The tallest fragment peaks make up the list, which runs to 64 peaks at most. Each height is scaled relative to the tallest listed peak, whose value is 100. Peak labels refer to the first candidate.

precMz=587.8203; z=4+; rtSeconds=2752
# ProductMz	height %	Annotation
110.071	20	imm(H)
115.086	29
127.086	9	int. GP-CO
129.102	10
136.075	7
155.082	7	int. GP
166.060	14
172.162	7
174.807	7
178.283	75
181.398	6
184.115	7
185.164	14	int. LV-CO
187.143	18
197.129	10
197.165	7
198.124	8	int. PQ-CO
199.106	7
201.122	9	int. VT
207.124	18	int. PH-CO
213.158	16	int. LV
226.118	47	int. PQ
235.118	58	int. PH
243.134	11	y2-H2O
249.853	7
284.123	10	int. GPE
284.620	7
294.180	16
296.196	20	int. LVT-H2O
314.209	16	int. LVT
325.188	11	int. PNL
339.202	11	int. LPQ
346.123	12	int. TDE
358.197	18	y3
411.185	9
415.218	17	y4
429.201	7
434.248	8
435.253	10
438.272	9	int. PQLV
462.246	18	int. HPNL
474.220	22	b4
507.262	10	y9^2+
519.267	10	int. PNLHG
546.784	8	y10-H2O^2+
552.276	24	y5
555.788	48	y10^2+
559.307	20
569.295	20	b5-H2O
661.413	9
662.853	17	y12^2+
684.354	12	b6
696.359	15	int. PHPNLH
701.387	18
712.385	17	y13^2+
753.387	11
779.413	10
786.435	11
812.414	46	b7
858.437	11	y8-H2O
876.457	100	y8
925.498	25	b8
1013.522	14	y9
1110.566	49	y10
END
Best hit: KTDELPQLVTLPHPNLHGPEI
Est. probability: 0.99
Error: -0.6 ppm
Matched intensity: 70%
Cleavages seen: 11 of 20
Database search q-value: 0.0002
From protein: Fibronectin (FN1, P02751)
Protein positions: 2081-2101
Species: Homo sapiens
Measured neutral mass: 2347.252 Da
Stretches of unproven order: K1-E4, L5-P6, T10-L11, P14-L16, P19-I21

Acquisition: Source organism: Homo sapiens. Sample conditions: material: conditioned medium; strain: leader subpopulation. The digestion used trypsin. How were the spectra acquired? On Thermo Orbitrap Fusion Lumos Tribrid, using HCD.